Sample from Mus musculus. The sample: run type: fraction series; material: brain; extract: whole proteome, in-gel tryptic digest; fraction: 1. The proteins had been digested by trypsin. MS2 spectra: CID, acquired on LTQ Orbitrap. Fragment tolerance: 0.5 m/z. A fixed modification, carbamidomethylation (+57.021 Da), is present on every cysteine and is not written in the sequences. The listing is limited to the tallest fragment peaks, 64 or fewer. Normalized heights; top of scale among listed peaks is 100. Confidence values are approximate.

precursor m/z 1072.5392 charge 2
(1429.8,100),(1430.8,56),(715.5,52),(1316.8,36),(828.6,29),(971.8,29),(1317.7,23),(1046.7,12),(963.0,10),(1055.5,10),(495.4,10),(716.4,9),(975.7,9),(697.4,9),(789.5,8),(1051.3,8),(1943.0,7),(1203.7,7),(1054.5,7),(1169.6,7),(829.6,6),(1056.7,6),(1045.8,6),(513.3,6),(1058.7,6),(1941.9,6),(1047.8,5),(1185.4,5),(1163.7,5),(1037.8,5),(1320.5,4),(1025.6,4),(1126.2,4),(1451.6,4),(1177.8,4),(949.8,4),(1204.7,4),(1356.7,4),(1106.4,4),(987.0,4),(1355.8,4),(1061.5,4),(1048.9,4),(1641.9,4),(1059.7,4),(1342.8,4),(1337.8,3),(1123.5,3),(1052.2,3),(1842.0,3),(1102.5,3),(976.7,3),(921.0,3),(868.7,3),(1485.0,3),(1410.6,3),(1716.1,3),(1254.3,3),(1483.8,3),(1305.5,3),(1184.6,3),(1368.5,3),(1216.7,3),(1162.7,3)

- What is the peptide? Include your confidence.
  REEFVQWVELLPDAQTPS (confidence 99%)

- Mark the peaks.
  697.4 is y7-18; 715.5 is y7; 716.4 is y7+i; 789.5 is b6; 828.6 is y8; 829.6 is y8+i; 971.8 is b16(2+); 975.7 is b7; 976.7 is b7+i; 1046.7 is a8; 1203.7 is b9; 1204.7 is b9+i; 1316.8 is b10; 1317.7 is b10+i; 1337.8 is y12-18; 1355.8 is y12; 1356.7 is y12+i; 1429.8 is b11; 1430.8 is b11+i; 1641.9 is b13; 1842.0 is y16-17

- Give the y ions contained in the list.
  y7, y8 and y12.

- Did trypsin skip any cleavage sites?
  Missed cleavage count: 1; located after R1.

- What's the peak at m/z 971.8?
  That's b16(2+) at m/z 971.8, in other words the first 16 residues (REEFVQWVELLPDAQT), charge 2+.